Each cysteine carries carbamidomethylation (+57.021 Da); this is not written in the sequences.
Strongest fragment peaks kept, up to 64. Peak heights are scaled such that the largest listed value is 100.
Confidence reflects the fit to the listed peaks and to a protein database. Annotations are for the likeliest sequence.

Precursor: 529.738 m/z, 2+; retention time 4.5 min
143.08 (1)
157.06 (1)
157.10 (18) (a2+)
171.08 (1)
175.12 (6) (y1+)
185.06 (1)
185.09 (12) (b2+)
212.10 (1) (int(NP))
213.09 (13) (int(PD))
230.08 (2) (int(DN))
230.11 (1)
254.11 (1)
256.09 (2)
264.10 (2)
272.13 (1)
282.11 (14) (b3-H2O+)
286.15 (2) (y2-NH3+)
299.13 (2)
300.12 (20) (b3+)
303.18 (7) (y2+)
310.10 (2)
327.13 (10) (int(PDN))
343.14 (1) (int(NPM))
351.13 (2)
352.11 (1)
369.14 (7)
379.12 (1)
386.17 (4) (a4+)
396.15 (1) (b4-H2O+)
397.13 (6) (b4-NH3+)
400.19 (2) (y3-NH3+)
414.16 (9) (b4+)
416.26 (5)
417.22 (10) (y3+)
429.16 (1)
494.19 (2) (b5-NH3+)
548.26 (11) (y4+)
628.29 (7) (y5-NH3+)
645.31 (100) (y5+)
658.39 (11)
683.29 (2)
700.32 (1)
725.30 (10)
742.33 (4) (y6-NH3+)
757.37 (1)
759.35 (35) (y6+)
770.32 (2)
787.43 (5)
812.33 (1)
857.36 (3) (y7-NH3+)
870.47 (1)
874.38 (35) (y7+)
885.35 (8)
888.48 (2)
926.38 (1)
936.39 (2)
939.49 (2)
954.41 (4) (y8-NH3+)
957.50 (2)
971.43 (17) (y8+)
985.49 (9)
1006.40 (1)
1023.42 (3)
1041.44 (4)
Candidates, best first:
* SPDNPMNQR [99%]
Modified residues: none
Molecular formula: C41H67N15O16S
Bonds covered: 8 of 8
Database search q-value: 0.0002

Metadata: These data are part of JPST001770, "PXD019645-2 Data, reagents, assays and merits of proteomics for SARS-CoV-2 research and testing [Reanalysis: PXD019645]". The digesting enzyme was trypsin. MS used: Orbitrap Fusion Lumos.